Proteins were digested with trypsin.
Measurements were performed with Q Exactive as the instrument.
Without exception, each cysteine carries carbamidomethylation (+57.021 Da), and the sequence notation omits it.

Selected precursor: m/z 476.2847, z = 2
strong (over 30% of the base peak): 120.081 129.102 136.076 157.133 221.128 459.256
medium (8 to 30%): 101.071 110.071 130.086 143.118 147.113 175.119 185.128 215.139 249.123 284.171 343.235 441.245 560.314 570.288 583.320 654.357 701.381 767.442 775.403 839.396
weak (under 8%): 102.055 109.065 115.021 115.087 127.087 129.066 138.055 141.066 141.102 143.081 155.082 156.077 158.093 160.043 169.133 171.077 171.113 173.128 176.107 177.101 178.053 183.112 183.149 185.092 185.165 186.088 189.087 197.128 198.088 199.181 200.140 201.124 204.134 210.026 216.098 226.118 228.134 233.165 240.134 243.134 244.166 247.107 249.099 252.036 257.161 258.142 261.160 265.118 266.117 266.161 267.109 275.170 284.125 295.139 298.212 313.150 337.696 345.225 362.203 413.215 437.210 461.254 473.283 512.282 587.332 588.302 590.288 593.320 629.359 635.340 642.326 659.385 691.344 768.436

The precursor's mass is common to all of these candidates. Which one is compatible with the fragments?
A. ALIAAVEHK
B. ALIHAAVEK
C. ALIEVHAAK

The peptide is ALIAAVEHK (A). Matching b and y ions: 9 for A, 5 for B and 5 for C.

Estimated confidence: very strong, 99%
Peak labels:
mz,ion
129.102,y1-H2O
157.133,a2
654.357,y6
147.113,y1
185.128,b2
110.071,imm. H
130.086,y1-NH3
767.442,y7
583.320,y5
284.171,y2
102.055,imm. E
266.161,y2-H2O
512.282,y4
298.212,b3
413.215,y3